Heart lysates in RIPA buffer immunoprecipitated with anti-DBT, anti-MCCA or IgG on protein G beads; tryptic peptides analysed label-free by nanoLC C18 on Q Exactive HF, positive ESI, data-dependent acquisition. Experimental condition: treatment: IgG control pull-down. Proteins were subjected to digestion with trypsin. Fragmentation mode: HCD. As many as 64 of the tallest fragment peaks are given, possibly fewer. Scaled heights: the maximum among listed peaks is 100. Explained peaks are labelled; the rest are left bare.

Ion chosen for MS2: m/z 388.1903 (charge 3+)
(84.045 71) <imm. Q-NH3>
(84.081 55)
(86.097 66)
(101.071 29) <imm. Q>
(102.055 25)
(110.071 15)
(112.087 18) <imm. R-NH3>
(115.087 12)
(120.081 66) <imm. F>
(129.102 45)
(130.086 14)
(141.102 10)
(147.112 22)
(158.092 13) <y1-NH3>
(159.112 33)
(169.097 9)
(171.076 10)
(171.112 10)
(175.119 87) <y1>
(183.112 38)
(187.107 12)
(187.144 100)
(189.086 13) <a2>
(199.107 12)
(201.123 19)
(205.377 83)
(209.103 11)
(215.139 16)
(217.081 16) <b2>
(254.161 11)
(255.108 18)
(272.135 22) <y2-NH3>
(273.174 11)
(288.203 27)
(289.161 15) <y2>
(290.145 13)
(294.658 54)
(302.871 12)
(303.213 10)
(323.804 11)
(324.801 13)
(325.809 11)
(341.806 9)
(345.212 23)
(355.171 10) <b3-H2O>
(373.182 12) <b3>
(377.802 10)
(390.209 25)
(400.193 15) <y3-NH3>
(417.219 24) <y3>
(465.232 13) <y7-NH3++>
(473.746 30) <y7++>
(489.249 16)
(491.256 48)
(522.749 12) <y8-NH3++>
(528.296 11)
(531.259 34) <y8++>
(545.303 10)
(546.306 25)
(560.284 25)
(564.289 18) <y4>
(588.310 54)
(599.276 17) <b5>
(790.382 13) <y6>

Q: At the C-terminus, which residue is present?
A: Arginine, written R.

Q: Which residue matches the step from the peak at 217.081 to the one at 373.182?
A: gap=156.101; residue=arginine (R); residue mass=156.101

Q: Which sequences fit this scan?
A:
1) TDRPQ[+0.9840]FQNR, near certain

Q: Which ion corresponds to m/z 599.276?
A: Assignment for m/z 599.276: b5, i.e. the first 5 residues (TDRPQ), charge 1+.

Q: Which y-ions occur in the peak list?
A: y1, y2, y3, y4, y6, y7 and y8.